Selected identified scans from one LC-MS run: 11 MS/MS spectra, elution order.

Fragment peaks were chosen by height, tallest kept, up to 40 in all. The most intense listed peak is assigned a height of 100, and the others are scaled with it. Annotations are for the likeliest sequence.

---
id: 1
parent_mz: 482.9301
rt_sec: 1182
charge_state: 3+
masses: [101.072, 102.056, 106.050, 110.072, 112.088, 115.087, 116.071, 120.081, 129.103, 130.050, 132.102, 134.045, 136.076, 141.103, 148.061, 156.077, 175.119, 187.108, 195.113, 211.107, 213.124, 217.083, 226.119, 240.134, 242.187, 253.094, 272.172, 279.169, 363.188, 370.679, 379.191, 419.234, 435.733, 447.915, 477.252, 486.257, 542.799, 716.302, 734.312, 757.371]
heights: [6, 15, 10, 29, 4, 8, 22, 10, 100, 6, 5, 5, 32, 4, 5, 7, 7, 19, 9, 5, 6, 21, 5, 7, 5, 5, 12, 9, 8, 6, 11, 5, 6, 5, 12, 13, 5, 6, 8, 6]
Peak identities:
m/z 106.050: y1 +S
m/z 363.188: y3 +KE
m/z 757.371: b6
m/z 379.191: b6++
m/z 435.733: b7++ +L
m/z 486.257: b8++ +T
m/z 542.799: b9++ +I
m/z 217.083: y2-H2O
m/z 370.679: b6-NH3++
m/z 477.252: precursor-NH3+++
m/z 102.056: immonium E
m/z 110.072: immonium H
m/z 112.088: immonium R-NH3
m/z 136.076: immonium Y
Suggested sequence: KRHYGN[Deamidated]LTIKES
ID confidence: 0.85
Error: +4.0 ppm
Bond coverage: 5 of 11
Observed mass: 1445.768 Da

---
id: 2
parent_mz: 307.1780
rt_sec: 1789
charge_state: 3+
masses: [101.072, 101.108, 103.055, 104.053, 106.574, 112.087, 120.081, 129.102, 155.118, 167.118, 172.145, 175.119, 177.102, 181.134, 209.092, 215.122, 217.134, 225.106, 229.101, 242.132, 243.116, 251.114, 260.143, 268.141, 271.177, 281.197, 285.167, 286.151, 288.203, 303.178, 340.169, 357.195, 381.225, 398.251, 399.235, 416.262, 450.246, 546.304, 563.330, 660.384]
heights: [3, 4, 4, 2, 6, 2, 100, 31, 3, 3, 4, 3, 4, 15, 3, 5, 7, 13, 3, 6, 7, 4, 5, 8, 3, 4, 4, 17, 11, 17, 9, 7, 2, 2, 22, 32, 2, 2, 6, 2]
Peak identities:
m/z 288.203: y2 +RL
m/z 416.262: y3 +Q
m/z 563.330: y4 +F
m/z 660.384: y5 +P
m/z 260.143: b2 +KM
m/z 357.195: b3 +P
m/z 271.177: y2-NH3
m/z 398.251: y3-H2O
m/z 399.235: y3-NH3
m/z 546.304: y4-NH3
m/z 242.132: b2-H2O
m/z 243.116: b2-NH3
m/z 340.169: b3-NH3
m/z 101.108: a1
m/z 229.101: int. MP
m/z 285.167: int. QR
m/z 101.072: immonium Q
m/z 104.053: immonium M
m/z 112.087: immonium R-NH3
m/z 120.081: immonium F
Suggested sequence: KMPFQRL
ID confidence: 0.99
Error: +1.3 ppm
Bond coverage: 4 of 6
Observed mass: 918.512 Da

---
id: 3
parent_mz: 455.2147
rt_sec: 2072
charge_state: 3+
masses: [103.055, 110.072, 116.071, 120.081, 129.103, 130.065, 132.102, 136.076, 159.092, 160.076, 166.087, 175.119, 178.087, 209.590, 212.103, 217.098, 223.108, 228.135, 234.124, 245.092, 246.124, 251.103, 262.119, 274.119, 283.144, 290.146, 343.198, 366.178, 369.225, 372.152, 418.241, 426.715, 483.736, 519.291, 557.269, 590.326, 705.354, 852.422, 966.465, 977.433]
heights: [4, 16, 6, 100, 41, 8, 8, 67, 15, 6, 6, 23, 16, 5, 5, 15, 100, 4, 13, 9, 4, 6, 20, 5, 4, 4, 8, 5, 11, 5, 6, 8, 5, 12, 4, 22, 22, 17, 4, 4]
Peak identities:
m/z 175.119: y1 +R
m/z 290.146: y2 +D
m/z 418.241: y3 +K
m/z 519.291: y4 +T
m/z 590.326: y5 +A
m/z 705.354: y6 +D
m/z 852.422: y7 +F
m/z 426.715: y7++
m/z 966.465: y8 +N
m/z 483.736: y8++
m/z 557.269: y9++ +F
m/z 251.103: b2 +SY
m/z 223.108: a2
m/z 234.124: int. FN-CO
m/z 262.119: int. FN
m/z 120.081: immonium F
m/z 136.076: immonium Y
Suggested sequence: SYFNFDATKDR
ID confidence: 0.99
Error: +1.3 ppm
Bond coverage: 9 of 10
Observed mass: 1362.622 Da

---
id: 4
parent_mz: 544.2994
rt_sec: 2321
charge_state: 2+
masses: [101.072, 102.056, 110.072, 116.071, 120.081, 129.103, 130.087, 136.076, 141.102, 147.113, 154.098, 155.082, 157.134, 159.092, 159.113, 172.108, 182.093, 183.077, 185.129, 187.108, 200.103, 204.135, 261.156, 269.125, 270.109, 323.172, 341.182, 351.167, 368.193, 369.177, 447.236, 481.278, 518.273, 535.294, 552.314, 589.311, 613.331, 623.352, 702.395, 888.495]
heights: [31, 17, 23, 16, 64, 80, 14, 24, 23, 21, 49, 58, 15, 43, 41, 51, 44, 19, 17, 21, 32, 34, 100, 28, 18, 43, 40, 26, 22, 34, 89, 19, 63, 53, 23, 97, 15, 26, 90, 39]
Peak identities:
m/z 147.113: y1 +K
m/z 204.135: y2 +G
m/z 261.156: y3 +G
m/z 447.236: y4 +W
m/z 518.273: y5 +A
m/z 589.311: y6 +A
m/z 702.395: y7 +L
m/z 888.495: y9 +SV
m/z 200.103: b2 +QA
m/z 129.103: y1-H2O
m/z 130.087: y1-NH3
m/z 187.108: y2-NH3
m/z 182.093: b2-H2O
m/z 183.077: b2-NH3
m/z 269.125: b3-H2O
m/z 270.109: b3-NH3
m/z 368.193: b4-H2O
m/z 369.177: b4-NH3
m/z 481.278: b5-H2O
m/z 552.314: b6-H2O
m/z 623.352: b7-H2O
m/z 101.072: a1
m/z 172.108: a2
m/z 535.294: precursor-H2O++
m/z 157.134: int. LA-CO
m/z 185.129: int. LA
m/z 159.092: immonium W
Suggested sequence: QASVLAAWGGK
ID confidence: 0.99
Error: +1.9 ppm
Bond coverage: 8 of 10
Protein's organism: Macrostomum lignano
Observed mass: 1086.584 Da

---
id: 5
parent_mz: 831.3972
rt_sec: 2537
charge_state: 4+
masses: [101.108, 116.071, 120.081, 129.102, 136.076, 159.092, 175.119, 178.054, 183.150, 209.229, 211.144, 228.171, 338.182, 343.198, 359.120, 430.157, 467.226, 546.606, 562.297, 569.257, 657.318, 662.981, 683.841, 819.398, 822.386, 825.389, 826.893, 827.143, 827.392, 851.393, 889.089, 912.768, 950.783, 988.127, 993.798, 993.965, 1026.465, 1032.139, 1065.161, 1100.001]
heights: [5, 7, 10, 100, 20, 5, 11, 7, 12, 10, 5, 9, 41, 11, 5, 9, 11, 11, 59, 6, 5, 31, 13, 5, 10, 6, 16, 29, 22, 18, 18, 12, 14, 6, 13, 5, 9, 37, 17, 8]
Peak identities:
m/z 175.119: y1 +R
m/z 338.182: y2 +Y
m/z 467.226: y3 +E
m/z 825.389: y6 +SRD
m/z 562.297: y9++ +GKI
m/z 683.841: y11++ +QD
m/z 819.398: y13++ +RD
m/z 546.606: y13+++
m/z 993.965: y16++ +SFD
m/z 662.981: y16+++
m/z 822.386: y20+++
m/z 851.393: y21+++ +S
m/z 889.089: y22+++ +L
m/z 912.768: y23+++ +A
m/z 950.783: y24+++ +N
m/z 993.798: y25+++ +E
m/z 1032.139: y26+++ +D
m/z 1065.161: y27+++ +V
m/z 228.171: b2 +KV
m/z 343.198: b3 +D
m/z 657.318: b6 +ENA
m/z 1100.001: b19++
m/z 211.144: b2-NH3
m/z 569.257: b5-NH3
m/z 101.108: a1
m/z 826.893: precursor-NH3++++
m/z 359.120: int. DEN
m/z 430.157: int. DENA
m/z 120.081: immonium F
m/z 136.076: immonium Y
m/z 827.143: precursor-NH3++++ 13C
m/z 827.392: precursor-NH3++++ 13C2
Suggested sequence: KVDENALSSYIDSFDRDQDGKISRDEYR with an M+1 precursor
ID confidence: 0.99
Bond coverage: 16 of 27
Protein's organism: Macrostomum lignano
Observed mass: 3321.560 Da (M+1 peak)

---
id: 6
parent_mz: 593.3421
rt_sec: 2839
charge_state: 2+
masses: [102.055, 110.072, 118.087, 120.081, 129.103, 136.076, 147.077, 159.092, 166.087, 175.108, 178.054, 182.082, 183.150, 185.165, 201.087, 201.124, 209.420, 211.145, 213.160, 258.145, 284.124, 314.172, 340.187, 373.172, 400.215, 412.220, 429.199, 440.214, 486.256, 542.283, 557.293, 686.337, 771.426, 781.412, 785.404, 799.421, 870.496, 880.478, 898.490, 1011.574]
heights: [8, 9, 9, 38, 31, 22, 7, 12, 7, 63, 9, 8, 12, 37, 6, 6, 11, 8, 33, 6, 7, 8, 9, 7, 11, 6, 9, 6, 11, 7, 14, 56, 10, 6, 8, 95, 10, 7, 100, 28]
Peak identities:
m/z 175.108: y2 +VG
m/z 258.145: b2 +KE
m/z 373.172: b3 +D
m/z 486.256: b4 +I
m/z 557.293: b5 +A
m/z 686.337: b6 +E
m/z 799.421: b7 +I
m/z 400.215: b7++
m/z 898.490: b8 +V
m/z 1011.574: b9 +L
m/z 781.412: b7-H2O
m/z 880.478: b8-H2O
m/z 771.426: a7
m/z 870.496: a8
m/z 185.165: int. IV-CO
m/z 201.087: int. AE
m/z 213.160: int. IV
m/z 314.172: int. IAE
m/z 429.199: int. EDIA
m/z 102.055: immonium E
Suggested sequence: KEDIAEIVLVG
ID confidence: 0.99
Error: +3.7 ppm
Bond coverage: 8 of 10
Observed mass: 1184.670 Da

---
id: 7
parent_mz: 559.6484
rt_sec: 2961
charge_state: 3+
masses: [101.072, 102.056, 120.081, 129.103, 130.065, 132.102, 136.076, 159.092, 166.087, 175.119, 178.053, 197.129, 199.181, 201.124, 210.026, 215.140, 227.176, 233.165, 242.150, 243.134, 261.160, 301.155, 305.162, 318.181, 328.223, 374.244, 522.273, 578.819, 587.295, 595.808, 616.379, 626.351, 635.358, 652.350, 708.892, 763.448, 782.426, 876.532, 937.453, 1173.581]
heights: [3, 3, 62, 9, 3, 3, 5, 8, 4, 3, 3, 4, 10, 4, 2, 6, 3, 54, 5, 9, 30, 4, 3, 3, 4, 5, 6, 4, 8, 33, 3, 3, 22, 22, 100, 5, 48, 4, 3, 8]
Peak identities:
m/z 166.087: y1 +F
m/z 937.453: y7
m/z 595.808: y9++ +PR
m/z 652.350: y10++ +I
m/z 708.892: y11++ +L
m/z 782.426: y12++ +F
m/z 261.160: b2 +IF
m/z 374.244: b3 +L
m/z 305.162: y2-NH3
m/z 1173.581: y9-NH3
m/z 587.295: y9-NH3++
m/z 233.165: a2
m/z 199.181: int. LI-CO
m/z 227.176: int. LI
m/z 101.072: immonium Q
m/z 102.056: immonium E
m/z 120.081: immonium F
m/z 159.092: immonium W
Suggested sequence: IFLIPRETAWQRF
ID confidence: 0.99
Error: +2.1 ppm
Bond coverage: 6 of 12
Protein's organism: Macrostomum lignano
Observed mass: 1675.923 Da

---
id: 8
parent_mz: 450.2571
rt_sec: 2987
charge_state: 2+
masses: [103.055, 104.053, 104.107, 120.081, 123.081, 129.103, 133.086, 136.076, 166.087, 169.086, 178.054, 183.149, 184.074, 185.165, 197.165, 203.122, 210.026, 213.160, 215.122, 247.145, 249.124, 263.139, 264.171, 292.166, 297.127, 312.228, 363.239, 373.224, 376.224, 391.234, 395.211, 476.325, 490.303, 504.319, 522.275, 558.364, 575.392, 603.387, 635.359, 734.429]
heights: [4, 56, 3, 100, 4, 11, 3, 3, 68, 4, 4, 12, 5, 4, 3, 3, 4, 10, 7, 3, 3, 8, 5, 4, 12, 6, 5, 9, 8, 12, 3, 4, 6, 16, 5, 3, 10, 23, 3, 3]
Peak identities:
m/z 166.087: y1 +F
m/z 297.127: y2 +M
m/z 292.166: b2 +KY
m/z 391.234: b3 +V
m/z 504.319: b4 +L
m/z 603.387: b5 +V
m/z 734.429: b6 +M
m/z 373.224: b3-H2O
m/z 264.171: a2
m/z 363.239: a3
m/z 476.325: a4
m/z 575.392: a5
m/z 185.165: int. VL-CO
m/z 213.160: int. VL
m/z 263.139: int. YV
m/z 312.228: int. VLV
m/z 376.224: int. YVL
m/z 104.053: immonium M
m/z 120.081: immonium F
m/z 136.076: immonium Y
Suggested sequence: KYVLVMF
ID confidence: 0.99
Error: +1.1 ppm
Bond coverage: 5 of 6
Observed mass: 898.500 Da

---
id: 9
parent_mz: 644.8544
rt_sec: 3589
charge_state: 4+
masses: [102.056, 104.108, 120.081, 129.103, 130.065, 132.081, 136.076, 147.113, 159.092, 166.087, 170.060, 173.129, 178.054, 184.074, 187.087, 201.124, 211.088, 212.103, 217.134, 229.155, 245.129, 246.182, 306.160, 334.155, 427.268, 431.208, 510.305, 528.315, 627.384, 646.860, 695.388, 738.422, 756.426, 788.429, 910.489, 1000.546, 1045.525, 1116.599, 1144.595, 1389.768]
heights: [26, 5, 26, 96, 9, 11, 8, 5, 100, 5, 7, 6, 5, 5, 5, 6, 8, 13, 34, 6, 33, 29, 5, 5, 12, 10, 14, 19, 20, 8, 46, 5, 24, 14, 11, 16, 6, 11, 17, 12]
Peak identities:
m/z 246.182: y2 +KV
m/z 173.129: y3++ +V
m/z 646.860: y12++
m/z 1389.768: y13 +P
m/z 695.388: y13++
m/z 788.429: y14++ +W
m/z 910.489: y16++ +PF
m/z 427.268: b5
m/z 528.315: b6 +T
m/z 627.384: b7 +V
m/z 756.426: b8 +E
m/z 1000.546: b10 +PF
m/z 229.155: y2-NH3
m/z 1144.595: y21-NH3++
m/z 510.305: b6-H2O
m/z 738.422: b8-H2O
m/z 201.124: int. VT
m/z 212.103: int. PN
m/z 217.134: int. PF-CO
m/z 245.129: int. PF
m/z 306.160: int. FW-CO
m/z 334.155: int. FW
m/z 431.208: int. PFW
m/z 102.056: immonium E
m/z 120.081: immonium F
m/z 159.092: immonium W
Suggested sequence: KAAGVTVEPFWPNMFARALSGVKV with an M+1 precursor
ID confidence: 0.90
Bond coverage: 9 of 23
Observed mass: 2575.388 Da (M+1 peak)

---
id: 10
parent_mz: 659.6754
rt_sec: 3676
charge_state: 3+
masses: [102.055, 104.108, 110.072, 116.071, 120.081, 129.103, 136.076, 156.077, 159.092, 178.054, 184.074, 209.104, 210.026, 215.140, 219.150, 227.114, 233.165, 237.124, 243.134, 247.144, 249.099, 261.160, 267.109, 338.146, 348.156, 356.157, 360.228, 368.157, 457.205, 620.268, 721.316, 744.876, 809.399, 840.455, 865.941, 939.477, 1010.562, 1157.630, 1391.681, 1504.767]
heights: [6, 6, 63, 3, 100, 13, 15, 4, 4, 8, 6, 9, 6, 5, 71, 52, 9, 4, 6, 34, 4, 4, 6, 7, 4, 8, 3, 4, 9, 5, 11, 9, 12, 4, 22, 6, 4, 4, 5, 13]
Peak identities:
m/z 227.114: y2 +HA
m/z 356.157: y3 +E
m/z 457.205: y4 +T
m/z 620.268: y5 +Y
m/z 721.316: y6 +T
m/z 744.876: y13++
m/z 809.399: y14++ +E
m/z 865.941: y15++ +L
m/z 939.477: y16++ +F
m/z 247.144: b2 +VF
m/z 360.228: b3 +L
m/z 1157.630: b10
m/z 209.104: y2-H2O
m/z 338.146: y3-H2O
m/z 219.150: a2
m/z 215.140: int. LE-CO
m/z 233.165: int. FL-CO
m/z 243.134: int. LE
m/z 249.099: int. EH-H2O
m/z 261.160: int. FL
m/z 267.109: int. EH
m/z 368.157: int. TEH
m/z 102.055: immonium E
m/z 110.072: immonium H
m/z 120.081: immonium F
m/z 136.076: immonium Y
Suggested sequence: VFLENVIRDAVTYTEHA
ID confidence: 0.99
Error: +2.0 ppm
Bond coverage: 10 of 16
Observed mass: 1976.004 Da

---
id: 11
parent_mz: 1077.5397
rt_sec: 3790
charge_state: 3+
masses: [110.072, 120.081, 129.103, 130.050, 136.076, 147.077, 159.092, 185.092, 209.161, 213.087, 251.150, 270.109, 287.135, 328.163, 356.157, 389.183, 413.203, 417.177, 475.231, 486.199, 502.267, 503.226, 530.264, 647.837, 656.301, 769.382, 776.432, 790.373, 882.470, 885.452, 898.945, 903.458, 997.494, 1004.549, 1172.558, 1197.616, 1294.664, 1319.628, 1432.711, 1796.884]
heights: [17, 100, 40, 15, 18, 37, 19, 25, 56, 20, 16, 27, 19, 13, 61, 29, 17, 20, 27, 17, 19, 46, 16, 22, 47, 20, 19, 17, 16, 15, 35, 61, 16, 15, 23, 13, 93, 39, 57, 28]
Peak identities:
m/z 147.077: y1 +Q
m/z 656.301: y6
m/z 769.382: y7 +L
m/z 882.470: y8 +I
m/z 997.494: y9 +D
m/z 1197.616: y11 +SL
m/z 1294.664: y12 +P
m/z 647.837: y12++
m/z 1796.884: y17
m/z 898.945: y17++
m/z 790.373: b7
m/z 903.458: b8 +L
m/z 1172.558: b11 +PDG
m/z 1319.628: b12 +F
m/z 1432.711: b13 +L
m/z 130.050: y1-NH3
m/z 885.452: b8-H2O
m/z 185.092: int. PS
m/z 213.087: int. PD
m/z 251.150: int. LH
m/z 270.109: int. PDG
m/z 356.157: int. PSGN
m/z 413.203: int. PSLD
m/z 417.177: int. WTE
m/z 503.226: int. PSGNF
m/z 530.264: int. WTEL
m/z 110.072: immonium H
m/z 120.081: immonium F
Suggested sequence: KSTGWTELPDGFLPSGNFPSLDILHLDGSQ with an M+2 precursor
ID confidence: 0.90
Bond coverage: 12 of 29
Observed mass: 3229.597 Da (M+2 peak)

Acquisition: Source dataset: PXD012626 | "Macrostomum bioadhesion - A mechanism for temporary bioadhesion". Sample: Macrostomum lignano. Sample details: strain: DV1; material: tail tissue; extract: deglycosylated. Digestion was done with Lys-N. The fragmentation method was HCD, and the measurements were made on Q Exactive.